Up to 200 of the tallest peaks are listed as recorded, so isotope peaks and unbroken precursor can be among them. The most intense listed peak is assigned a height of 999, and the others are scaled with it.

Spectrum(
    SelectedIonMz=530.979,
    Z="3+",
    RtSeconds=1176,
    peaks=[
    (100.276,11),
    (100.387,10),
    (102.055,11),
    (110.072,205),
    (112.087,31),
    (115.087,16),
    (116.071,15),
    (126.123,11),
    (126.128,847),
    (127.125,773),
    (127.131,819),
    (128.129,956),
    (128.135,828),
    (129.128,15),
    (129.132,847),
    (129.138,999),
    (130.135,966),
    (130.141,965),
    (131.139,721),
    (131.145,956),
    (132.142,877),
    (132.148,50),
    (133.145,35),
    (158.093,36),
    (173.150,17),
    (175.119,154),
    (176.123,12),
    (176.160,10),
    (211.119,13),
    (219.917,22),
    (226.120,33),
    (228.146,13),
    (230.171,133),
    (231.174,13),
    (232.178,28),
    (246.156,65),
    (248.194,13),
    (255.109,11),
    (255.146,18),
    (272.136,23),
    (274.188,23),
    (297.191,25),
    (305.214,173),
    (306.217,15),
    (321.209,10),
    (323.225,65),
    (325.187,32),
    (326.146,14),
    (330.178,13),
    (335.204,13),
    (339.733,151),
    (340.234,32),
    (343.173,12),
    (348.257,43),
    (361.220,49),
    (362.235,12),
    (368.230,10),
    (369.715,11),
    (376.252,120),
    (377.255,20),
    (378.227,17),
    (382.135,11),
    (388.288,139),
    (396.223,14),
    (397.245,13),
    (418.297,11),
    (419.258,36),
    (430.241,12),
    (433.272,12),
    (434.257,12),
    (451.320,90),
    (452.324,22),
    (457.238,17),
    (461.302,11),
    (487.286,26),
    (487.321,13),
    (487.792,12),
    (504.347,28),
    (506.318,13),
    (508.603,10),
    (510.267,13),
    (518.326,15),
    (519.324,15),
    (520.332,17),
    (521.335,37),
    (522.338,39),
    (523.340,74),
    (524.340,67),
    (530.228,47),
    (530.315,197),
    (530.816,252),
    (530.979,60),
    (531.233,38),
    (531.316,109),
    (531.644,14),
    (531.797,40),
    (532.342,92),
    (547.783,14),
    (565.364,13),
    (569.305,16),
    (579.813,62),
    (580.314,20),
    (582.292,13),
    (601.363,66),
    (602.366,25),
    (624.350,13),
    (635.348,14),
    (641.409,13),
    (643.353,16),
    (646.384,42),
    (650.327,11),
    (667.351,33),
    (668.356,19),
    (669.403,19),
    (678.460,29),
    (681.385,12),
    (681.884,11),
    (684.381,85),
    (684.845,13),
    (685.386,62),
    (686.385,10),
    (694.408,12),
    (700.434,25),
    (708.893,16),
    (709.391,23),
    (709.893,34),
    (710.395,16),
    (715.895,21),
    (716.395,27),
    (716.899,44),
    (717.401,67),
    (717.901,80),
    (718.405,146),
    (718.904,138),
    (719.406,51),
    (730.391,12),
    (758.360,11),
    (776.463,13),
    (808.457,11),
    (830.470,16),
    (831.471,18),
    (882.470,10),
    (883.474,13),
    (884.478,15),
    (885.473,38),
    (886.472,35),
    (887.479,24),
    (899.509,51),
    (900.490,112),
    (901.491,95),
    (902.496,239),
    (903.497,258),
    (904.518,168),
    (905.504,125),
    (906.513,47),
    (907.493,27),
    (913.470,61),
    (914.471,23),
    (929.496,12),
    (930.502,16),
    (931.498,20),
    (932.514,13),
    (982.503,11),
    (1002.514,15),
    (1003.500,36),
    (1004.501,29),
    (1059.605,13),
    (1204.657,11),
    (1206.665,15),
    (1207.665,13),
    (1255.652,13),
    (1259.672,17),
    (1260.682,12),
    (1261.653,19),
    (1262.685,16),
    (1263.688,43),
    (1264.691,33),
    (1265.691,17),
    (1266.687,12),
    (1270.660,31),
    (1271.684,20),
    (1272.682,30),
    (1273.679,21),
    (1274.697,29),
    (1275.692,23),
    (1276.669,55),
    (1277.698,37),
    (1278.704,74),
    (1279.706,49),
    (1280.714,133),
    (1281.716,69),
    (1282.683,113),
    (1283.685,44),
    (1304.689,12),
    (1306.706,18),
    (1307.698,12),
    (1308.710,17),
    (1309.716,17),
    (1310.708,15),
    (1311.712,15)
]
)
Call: [TMTpro]-GGLHEDARK[TMTpro], probability 0.80
Observed mass: 1589.915 Da
Interpreted peaks:
  102.055 Imm-E
  110.072 Imm-H
  112.087 Imm-R-NH3
  126.123 tag reporter
  126.128 tag reporter
  127.125 tag reporter
  127.131 tag reporter
  128.129 tag reporter
  128.135 tag reporter
  129.128 tag reporter
  129.132 tag reporter
  129.138 tag reporter
  130.135 tag reporter
  130.141 tag reporter
  131.139 tag reporter
  131.145 tag reporter
  132.142 tag reporter
  132.148 tag reporter
  133.145 tag reporter
  305.214 intact tag
  306.217 intact tag isotope
  335.204 b4^2
  339.733 y3^2
  340.234 y3^2 isotope
  362.235 b1
  397.245 y4^2
  419.258 b2
  451.320 y1
  452.324 y1 isotope
  457.238 b6^2
  504.347 a3
  530.979 prec^3
  531.316 prec^3 isotope
  641.409 a4
  669.403 b4
  678.460 y3
  776.463 y4-NH3
  885.473 a6
  886.472 a6 isotope
  887.479 a6 2nd isotope
  904.518 y5-H2O
  905.504 y5-NH3
  906.513 y5-NH3 isotope
  913.470 b6
  914.471 b6 isotope

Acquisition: The sample derives from Arabidopsis thaliana. The sample: material: seedlings; medium: MS solid medium. Proteolysis: trypsin. Acquisition details: instrument Q Exactive HF, fragmentation HCD.